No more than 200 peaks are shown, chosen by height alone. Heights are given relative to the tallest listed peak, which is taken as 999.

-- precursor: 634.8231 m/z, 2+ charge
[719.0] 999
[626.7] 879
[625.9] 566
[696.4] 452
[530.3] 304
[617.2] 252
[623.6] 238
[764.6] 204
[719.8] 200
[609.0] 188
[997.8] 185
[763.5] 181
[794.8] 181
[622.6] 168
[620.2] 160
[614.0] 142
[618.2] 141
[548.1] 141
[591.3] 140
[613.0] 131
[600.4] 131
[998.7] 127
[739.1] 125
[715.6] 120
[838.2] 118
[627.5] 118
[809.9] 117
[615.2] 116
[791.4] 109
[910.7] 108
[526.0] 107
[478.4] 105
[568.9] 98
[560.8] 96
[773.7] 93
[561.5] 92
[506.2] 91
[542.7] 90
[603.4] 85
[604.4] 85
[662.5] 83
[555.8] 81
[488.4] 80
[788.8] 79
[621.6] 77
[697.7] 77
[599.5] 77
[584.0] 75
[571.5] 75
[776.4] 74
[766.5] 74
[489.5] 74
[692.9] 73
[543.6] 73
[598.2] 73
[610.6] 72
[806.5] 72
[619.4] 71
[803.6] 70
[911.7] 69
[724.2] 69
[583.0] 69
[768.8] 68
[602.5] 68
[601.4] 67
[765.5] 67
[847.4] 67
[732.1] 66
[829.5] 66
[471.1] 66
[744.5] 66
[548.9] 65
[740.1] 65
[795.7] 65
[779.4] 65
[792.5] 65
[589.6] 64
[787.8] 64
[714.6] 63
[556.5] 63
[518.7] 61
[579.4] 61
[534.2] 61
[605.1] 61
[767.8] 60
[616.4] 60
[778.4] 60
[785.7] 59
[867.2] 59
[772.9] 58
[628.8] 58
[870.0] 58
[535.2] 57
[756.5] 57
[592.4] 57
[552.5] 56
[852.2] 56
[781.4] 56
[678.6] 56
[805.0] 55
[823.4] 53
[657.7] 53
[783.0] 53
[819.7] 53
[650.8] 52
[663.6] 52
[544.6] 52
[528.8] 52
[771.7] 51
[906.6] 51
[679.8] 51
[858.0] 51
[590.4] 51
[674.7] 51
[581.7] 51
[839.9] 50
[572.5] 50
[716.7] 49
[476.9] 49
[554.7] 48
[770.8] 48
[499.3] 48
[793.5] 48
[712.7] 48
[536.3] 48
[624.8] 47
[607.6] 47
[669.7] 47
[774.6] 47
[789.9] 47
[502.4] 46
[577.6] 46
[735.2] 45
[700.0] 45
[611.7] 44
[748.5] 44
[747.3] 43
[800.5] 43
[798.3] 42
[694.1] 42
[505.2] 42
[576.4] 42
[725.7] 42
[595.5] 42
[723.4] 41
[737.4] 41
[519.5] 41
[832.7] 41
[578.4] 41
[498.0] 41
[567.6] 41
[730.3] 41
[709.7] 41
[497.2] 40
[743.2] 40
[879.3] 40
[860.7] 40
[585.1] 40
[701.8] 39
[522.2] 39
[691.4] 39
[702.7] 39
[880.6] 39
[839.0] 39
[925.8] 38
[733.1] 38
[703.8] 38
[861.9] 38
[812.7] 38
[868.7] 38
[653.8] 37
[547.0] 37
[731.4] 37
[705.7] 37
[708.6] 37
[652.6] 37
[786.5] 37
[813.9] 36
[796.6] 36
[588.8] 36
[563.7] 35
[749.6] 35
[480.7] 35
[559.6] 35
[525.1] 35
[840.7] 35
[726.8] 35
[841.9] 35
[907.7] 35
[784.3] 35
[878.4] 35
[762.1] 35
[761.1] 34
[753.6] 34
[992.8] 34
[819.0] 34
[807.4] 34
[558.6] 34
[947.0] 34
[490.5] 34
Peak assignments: [(591.3, "y5"), (662.5, "y6"), (763.5, "y7"), (910.7, "y8"), (506.2, "b5"), (791.4, "b8"), (488.4, "b5-H2O"), (478.4, "y4 or a5"), (625.9, "precursor-H2O++"), (592.4, "y5 iso1"), (792.5, "b8 iso1"), (911.7, "y8 iso1")]
Peptide: GTISFTAIDDTK (prob. 99%)
Calculated mass: 1267.6296 Da
Matched intensity: 10%
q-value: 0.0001
Source protein: MsrB domain-containing protein (SELMODRAFT_229401, D8SZL9)
Location: 35-46
Observed mass: 1267.632 Da

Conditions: Sampled organism(s): Selaginella moellendorffii. Conditions of this sample: run type: fraction series; material: green tissue; extract: native protein extract, size exclusion chromatography; fraction: SEC fraction 20. Cleaved with trypsin. The data come from Orbitrap Fusion Lumos. The fragment scans are low resolution (about ±0.5 m/z).